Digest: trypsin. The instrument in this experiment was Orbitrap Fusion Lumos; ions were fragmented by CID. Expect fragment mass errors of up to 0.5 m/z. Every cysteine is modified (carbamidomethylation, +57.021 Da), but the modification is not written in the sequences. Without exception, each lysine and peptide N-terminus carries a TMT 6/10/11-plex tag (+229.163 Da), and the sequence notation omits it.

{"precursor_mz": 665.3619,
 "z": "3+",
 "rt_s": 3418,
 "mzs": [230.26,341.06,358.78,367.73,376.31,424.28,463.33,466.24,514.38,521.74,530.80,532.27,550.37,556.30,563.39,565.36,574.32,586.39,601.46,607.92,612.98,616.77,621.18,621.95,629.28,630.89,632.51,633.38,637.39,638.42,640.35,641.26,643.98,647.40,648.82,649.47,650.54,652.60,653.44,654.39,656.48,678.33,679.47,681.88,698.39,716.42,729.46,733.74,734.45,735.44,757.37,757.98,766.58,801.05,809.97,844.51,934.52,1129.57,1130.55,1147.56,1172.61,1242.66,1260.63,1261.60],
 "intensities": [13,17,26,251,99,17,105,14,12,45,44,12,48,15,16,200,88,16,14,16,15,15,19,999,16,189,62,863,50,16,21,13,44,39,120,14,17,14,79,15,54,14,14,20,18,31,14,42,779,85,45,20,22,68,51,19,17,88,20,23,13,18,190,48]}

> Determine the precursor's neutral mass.
Mass (neutral) 1993.064 Da, computed as (m/z − 1.00728) × 3.

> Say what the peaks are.
b10-18^2+ = 621.95, y10^2+ = 633.38, y5 = 734.45, y5^2+ = 367.73, b9-18^2+ = 565.36, b10 = 1260.63, b10^2+ = 630.89, y2 = 463.33, y1 = 376.31, b9^2+ = 574.32, b9-18 = 1129.57, y5 iso1 = 735.44, b14-18^2+ = 801.05, b14^2+ = 809.97, y4 = 637.39, b10 iso1 = 1261.60, y3 = 550.37, b13-18^2+ = 757.37, b8-18^2+ = 521.74, b8^2+ = 530.80, y5-18 = 716.42, b9 = 1147.56, b13^2+ = 766.58, b9-18 iso1 = 1130.55, y7 = 934.52, y4 iso1 = 638.42

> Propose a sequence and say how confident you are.
TVAEVDSESLPSSSK, probability 0.99

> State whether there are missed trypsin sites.
No missed sites.

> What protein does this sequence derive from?
DNA excision repair protein ERCC-5 (ERCC5, P28715), residues 299 to 313.

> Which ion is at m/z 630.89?
m/z 630.89 = b10^2+; the first 10 residues (TVAEVDSESL), charge 2+.